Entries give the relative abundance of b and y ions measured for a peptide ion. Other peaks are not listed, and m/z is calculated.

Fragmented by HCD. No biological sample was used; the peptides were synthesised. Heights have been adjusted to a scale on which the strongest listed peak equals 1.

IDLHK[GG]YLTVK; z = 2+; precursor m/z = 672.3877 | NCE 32
- {558.332, 1.00} <y8²⁺>
- {501.790, 0.94} <y7²⁺>
- {147.113, 0.80} <y1>
- {865.514, 0.78} <y6>
- {615.846, 0.62} <y9²⁺>
- {246.181, 0.44} <y2>
- {347.229, 0.43} <y3>
- {623.376, 0.41} <y5>
- {1002.573, 0.36} <y7>
- {479.261, 0.32} <b4>
- {229.118, 0.26} <b2>
- {884.462, 0.26} <b6>
- {721.399, 0.24} <b5>
- {997.547, 0.24} <b7>
- {1098.594, 0.21} <b8>
- {460.313, 0.17} <y4>
- {1197.663, 0.14} <b9>
- {1115.657, 0.12} <y8>
- {549.801, 0.10} <b8²⁺>
- {1230.684, 0.09} <y9>
- {499.277, 0.07} <b7²⁺>
- {442.735, 0.05} <b6²⁺>
- {342.202, 0.03} <b3>
- {599.335, 0.03} <b9²⁺>

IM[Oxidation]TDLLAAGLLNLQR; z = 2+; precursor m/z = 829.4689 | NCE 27
- {955.568, 1.00} <y9>
- {884.531, 0.71} <y8>
- {813.494, 0.65} <y7>
- {1068.652, 0.56} <y10>
- {1397.811, 0.50} <y13>
- {477.201, 0.31} <b4>
- {261.127, 0.27} <b2>
- {590.285, 0.26} <b5>
- {1181.736, 0.19} <y11>
- {530.305, 0.16} <y4>
- {643.389, 0.15} <y5>
- {1296.763, 0.10} <y12>
- {703.370, 0.09} <b6>
- {175.119, 0.08} <y1>
- {362.174, 0.08} <b3>
- {774.407, 0.08} <b7>
- {303.178, 0.07} <y2>
- {416.262, 0.07} <y3>
- {756.473, 0.04} <y6>
- {845.444, 0.04} <b8>
- {1015.549, 0.03} <b10>
- {1355.760, 0.03} <b13>
- {772.927, 0.02} <y14²⁺>

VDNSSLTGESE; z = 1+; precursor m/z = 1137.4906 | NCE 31
- {522.204, 1.00} <y5>
- {235.092, 0.70} <y2>
- {635.288, 0.61} <y6>
- {416.178, 0.56} <b4>
- {329.146, 0.52} <b3>
- {616.294, 0.45} <b6>
- {717.341, 0.41} <b7>
- {503.210, 0.33} <b5>
- {903.405, 0.30} <b9>
- {421.157, 0.25} <y4>
- {774.363, 0.22} <b8>
- {215.103, 0.20} <b2>
- {722.320, 0.17} <y7>
- {364.135, 0.12} <y3>
- {148.060, 0.09} <y1>
- {923.395, 0.07} <y9>
- {990.437, 0.07} <b10>

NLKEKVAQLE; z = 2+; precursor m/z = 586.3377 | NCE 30
- {148.060, 1.00} <y1>
- {261.145, 0.69} <y2>
- {944.541, 0.66} <y8>
- {816.446, 0.42} <y7>
- {472.774, 0.41} <y8²⁺>
- {228.134, 0.39} <b2>
- {512.811, 0.24} <b9²⁺>
- {529.316, 0.22} <y9²⁺>
- {911.531, 0.22} <b8>
- {687.404, 0.14} <y6>
- {783.472, 0.14} <b7>
- {356.229, 0.12} <b3>
- {485.272, 0.12} <b4>
- {389.203, 0.11} <y3>
- {456.269, 0.11} <b8²⁺>
- {712.435, 0.10} <b6>
- {460.240, 0.08} <y4>
- {613.367, 0.08} <b5>
- {559.309, 0.07} <y5>

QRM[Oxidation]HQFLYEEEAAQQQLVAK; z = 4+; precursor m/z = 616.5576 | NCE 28
- {754.335, 1.00} <b11²⁺>
- {789.854, 0.76} <b12²⁺>
- {689.814, 0.72} <b10²⁺>
- {625.293, 0.44} <b9²⁺>
- {686.420, 0.44} <y6>
- {814.478, 0.40} <y7>
- {825.372, 0.32} <b13²⁺>
- {218.150, 0.28} <y2>
- {560.771, 0.24} <b8²⁺>
- {147.113, 0.20} <y1>
- {558.361, 0.20} <y5>
- {885.515, 0.20} <y8>
- {479.240, 0.16} <b7²⁺>
- {317.218, 0.12} <y3>
- {889.402, 0.08} <b14²⁺>
- {422.698, 0.04} <b6²⁺>
- {430.302, 0.04} <y4>
- {443.261, 0.04} <y8²⁺>
- {569.261, 0.04} <b4>
- {697.320, 0.04} <b5>
- {1017.460, 0.04} <b16²⁺>

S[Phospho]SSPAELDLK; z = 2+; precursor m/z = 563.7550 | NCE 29
- {785.440, 1.00} <y7>
- {393.224, 0.72} <y7²⁺>
- {260.197, 0.47} <y2>
- {688.388, 0.26} <y6>
- {147.113, 0.18} <y1>
- {617.350, 0.15} <y5>
- {488.308, 0.13} <y4>
- {375.224, 0.11} <y3>
- {872.472, 0.10} <y8>
- {255.038, 0.05} <b2>
- {436.740, 0.04} <y8²⁺>

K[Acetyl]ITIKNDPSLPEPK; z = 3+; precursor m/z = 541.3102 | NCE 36
- {244.166, 1.00} <y2>
- {470.261, 0.54} <y4>
- {767.430, 0.53} <y7>
- {284.197, 0.19} <b2>
- {385.245, 0.18} <b3>
- {670.377, 0.16} <y6>
- {562.801, 0.15} <y10²⁺>
- {996.500, 0.14} <y9>
- {855.493, 0.12} <b7>
- {147.113, 0.10} <y1>
- {583.345, 0.10} <y5>
- {384.219, 0.08} <y7²⁺>
- {669.867, 0.08} <y12²⁺>
- {1124.595, 0.08} <y10>
- {428.250, 0.07} <b7²⁺>
- {882.457, 0.07} <y8>
- {498.329, 0.04} <b4>
- {1039.578, 0.04} <b9>
- {235.634, 0.03} <y4²⁺>
- {520.293, 0.03} <b9²⁺>
- {619.343, 0.03} <y11²⁺>
- {726.409, 0.03} <y13²⁺>
- {740.466, 0.03} <b6>
- {373.208, 0.02} <y3>
- {1152.662, 0.02} <b10>
- {476.777, 0.01} <b8²⁺>

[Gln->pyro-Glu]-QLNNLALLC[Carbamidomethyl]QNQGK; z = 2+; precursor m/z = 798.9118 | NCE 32
- {566.293, 1.00} <b5>
- {453.209, 0.59} <b4>
- {1031.530, 0.56} <y9>
- {734.325, 0.52} <y6>
- {847.409, 0.50} <y7>
- {960.493, 0.48} <y8>
- {637.330, 0.35} <b6>
- {339.166, 0.17} <b3>
- {446.236, 0.17} <y4>
- {204.134, 0.12} <y2>
- {574.294, 0.11} <y5>
- {225.123, 0.08} <b2>
- {332.193, 0.07} <y3>
- {1144.614, 0.07} <y10>
- {147.113, 0.05} <y1>
- {750.414, 0.04} <b7>

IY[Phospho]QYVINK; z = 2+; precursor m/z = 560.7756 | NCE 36
- {485.180, 1.00} <b3>
- {261.156, 0.93} <y2>
- {357.121, 0.88} <b2>
- {374.240, 0.56} <y3>
- {648.243, 0.48} <b4>
- {147.113, 0.41} <y1>
- {473.308, 0.23} <y4>
- {1007.460, 0.23} <y7>
- {636.372, 0.18} <y5>
- {764.430, 0.11} <y6>

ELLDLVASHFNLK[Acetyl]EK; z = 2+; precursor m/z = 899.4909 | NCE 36
- {1115.584, 1.00} <y9>
- {243.134, 0.97} <b2>
- {820.456, 0.74} <y6>
- {471.245, 0.66} <b4>
- {1044.547, 0.60} <y8>
- {446.261, 0.58} <y3>
- {673.388, 0.50} <y5>
- {1214.653, 0.43} <y10>
- {957.515, 0.40} <y7>
- {147.113, 0.19} <y1>
- {522.777, 0.14} <y8²⁺>
- {559.345, 0.14} <y4>
- {584.329, 0.13} <b5>

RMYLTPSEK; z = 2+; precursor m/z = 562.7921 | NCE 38
- {665.344, 1.00} <b5>
- {147.113, 0.53} <y1>
- {564.296, 0.51} <b4>
- {460.240, 0.41} <y4>
- {849.429, 0.31} <b7>
- {451.212, 0.27} <b3>
- {978.471, 0.26} <b8>
- {363.187, 0.21} <y3>
- {276.155, 0.19} <y2>
- {288.149, 0.07} <b2>
- {333.176, 0.07} <b5²⁺>
- {561.288, 0.06} <y5>
- {674.372, 0.02} <y6>
- {762.397, 0.02} <b6>
- {837.435, 0.02} <y7>
- {968.476, 0.02} <y8>

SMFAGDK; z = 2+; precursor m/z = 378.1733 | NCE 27
- {537.267, 1.00} <y5>
- {390.198, 0.31} <y4>
- {319.161, 0.23} <y3>
- {219.080, 0.15} <b2>
- {147.113, 0.08} <y1>
- {262.140, 0.06} <y2>
- {668.307, 0.06} <y6>
- {269.137, 0.03} <y5²⁺>
- {334.657, 0.01} <y6²⁺>
- {366.148, 0.01} <b3>

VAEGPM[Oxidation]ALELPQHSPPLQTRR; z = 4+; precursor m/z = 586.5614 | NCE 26
- {682.030, 1.00} <y18³⁺>
- {663.023, 0.90} <y17³⁺>
- {171.113, 0.66} <b2>
- {658.863, 0.65} <y11²⁺>
- {725.044, 0.41} <y19³⁺>
- {779.926, 0.41} <y13²⁺>
- {439.578, 0.34} <y11³⁺>
- {581.660, 0.32} <y15³⁺>
- {557.981, 0.30} <y14³⁺>
- {748.723, 0.28} <y20³⁺>
- {871.987, 0.27} <y15²⁺>
- {477.272, 0.25} <y12³⁺>
- {836.468, 0.24} <y14²⁺>
- {715.405, 0.20} <y12²⁺>
- {546.307, 0.19} <y9²⁺>
- {477.778, 0.17} <y8²⁺>
- {300.155, 0.15} <b3>
- {520.286, 0.15} <y13³⁺>
- {434.262, 0.12} <y7²⁺>
- {630.672, 0.11} <y16³⁺>
- {357.177, 0.07} <b4>
- {945.504, 0.07} <y16²⁺>
- {610.336, 0.06} <y10²⁺>
- {914.429, 0.05} <b9>
- {364.540, 0.03} <y9³⁺>
- {672.302, 0.03} <b7>
- {175.119, 0.02} <y1>
- {785.386, 0.02} <b8>
- {601.265, 0.01} <b6>
- {994.031, 0.01} <y17²⁺>
- {1022.541, 0.01} <y18²⁺>
- {1027.513, 0.01} <b10>